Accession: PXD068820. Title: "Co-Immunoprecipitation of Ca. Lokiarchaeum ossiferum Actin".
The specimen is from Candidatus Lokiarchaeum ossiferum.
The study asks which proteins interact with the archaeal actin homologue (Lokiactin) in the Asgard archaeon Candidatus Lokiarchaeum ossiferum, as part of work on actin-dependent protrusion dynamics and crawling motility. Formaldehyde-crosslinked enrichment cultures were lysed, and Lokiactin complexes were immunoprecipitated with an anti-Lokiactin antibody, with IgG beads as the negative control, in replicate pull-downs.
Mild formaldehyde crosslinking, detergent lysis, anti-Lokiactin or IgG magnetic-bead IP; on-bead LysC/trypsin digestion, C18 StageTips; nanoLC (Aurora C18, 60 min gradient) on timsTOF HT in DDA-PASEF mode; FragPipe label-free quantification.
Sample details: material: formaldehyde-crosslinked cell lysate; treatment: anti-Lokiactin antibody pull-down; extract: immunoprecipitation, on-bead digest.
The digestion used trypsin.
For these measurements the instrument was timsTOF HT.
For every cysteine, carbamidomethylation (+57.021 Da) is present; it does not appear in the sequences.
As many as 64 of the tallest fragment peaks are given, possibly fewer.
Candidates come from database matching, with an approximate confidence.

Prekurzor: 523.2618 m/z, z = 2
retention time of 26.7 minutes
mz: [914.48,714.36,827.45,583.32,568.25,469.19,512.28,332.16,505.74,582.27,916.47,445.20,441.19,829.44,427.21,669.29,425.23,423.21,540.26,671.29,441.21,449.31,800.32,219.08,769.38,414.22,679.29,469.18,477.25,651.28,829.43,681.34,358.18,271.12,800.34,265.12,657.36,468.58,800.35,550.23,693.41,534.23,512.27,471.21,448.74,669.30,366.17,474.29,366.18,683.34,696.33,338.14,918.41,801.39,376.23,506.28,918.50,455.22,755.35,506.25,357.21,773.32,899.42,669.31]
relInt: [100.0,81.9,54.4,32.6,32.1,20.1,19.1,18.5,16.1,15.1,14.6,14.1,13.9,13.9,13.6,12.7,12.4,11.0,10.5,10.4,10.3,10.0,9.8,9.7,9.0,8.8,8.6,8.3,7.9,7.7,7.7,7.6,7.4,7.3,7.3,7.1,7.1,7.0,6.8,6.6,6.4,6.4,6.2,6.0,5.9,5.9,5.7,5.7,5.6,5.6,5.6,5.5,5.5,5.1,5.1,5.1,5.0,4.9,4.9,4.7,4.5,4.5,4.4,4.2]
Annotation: b2 (219.08); b3 (332.16); internal AHE (338.14); y3-H2O (357.21); internal HEV (366.18); y7 2+ (414.22); b8-H2O 2+ (441.21); b4-H2O (445.20); y8-H2O 2+ (448.74); internal MAHE (469.19); y4 (512.28); b5 (534.23); y5 (583.32); b6 (671.29); y6 (714.36); b7 (800.34); y7 (827.45); b8 (899.42); y8 (914.48)
ID: MSIMAHEVK
Certainty: confident, 99%
Modified residues: none
Precursor error: -0.5 ppm
Matched intensity: 52%
Cleavages seen: 8 of 8
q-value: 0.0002
Taxon: Candidatus Lokiarchaeum
Order not shown by the fragments: none